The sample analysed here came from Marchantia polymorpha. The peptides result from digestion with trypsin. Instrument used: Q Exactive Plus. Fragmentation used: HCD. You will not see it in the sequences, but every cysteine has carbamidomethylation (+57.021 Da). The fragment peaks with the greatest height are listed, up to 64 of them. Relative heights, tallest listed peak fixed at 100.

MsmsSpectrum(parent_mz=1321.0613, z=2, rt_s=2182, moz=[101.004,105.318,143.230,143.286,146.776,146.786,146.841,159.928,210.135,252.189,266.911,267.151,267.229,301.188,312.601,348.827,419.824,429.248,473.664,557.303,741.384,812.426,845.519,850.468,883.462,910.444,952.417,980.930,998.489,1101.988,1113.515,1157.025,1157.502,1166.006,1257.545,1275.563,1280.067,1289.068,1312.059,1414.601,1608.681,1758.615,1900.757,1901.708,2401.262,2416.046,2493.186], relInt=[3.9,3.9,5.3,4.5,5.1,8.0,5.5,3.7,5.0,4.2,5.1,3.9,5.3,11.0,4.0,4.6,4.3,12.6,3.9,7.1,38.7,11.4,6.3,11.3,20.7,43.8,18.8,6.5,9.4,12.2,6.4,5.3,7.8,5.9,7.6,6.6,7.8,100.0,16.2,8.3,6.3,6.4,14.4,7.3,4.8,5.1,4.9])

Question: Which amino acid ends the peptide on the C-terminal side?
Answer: Lysine (K)

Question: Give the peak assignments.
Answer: 301.188 y3 +GPK, 429.248 y5 +GA, 557.303 y7 +GA, 741.384 y9 +PS, 812.426 y10 +A, 883.462 y11 +A, 998.489 y12 +D, 1113.515 y13 +D, 1414.601 y16 +ADD, 1608.681 y18 +GH, 952.417 y21++ +PPT, 980.930 y22++ +G, 1101.988 y26++, 1166.006 y27++ +Q, 1900.757 b20, 1157.025 y27-H2O++, 1157.502 y27-NH3++, 1289.068 prec-CH4SO++, 1312.059 prec-H2O++

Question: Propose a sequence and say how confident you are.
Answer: {"M[+15.9949]YQGGAGGPPTGHADDDDAAPSGAGAGPK": "high"}

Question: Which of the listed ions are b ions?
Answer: b20.

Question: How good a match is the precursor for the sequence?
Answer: Error -2.5 ppm vs. calculated m/z 1321.0646.

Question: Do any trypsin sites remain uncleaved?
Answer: Missed sites: 0.